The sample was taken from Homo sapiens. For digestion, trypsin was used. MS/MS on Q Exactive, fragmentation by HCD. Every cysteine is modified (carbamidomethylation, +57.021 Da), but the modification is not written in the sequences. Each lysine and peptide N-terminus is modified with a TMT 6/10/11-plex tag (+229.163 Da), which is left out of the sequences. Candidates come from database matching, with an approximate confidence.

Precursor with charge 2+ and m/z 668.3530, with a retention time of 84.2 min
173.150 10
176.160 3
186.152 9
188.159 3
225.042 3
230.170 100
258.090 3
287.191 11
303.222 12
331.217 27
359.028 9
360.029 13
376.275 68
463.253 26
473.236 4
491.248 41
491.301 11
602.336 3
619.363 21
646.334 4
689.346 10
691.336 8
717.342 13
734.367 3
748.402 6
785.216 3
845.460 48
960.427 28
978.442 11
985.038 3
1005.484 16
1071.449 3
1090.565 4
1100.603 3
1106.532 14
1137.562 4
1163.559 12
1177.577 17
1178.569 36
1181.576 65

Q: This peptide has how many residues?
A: Length: 7 residues.

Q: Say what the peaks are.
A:
mz,ion
376.275,y1 +K
491.301,y2 +D
619.363,y3 +Q
748.402,y4 +E
845.460,y5 +P
1005.484,y6 +C
331.217,b1 +T
491.248,b2 +C
717.342,b4 +PE
960.427,b6 +QD
602.336,y3-NH3
473.236,b2-H2O
303.222,a1
463.253,a2
689.346,a4
258.090,internal-CP
230.170,tag ion

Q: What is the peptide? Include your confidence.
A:
#1 TCPEQDK: near certain

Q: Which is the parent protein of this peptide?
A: Myeloperoxidase (MPO, P05164), residues 166 to 172.

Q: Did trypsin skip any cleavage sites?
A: It has none.

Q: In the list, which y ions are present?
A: y1, y2, y3, y4, y5 and y6.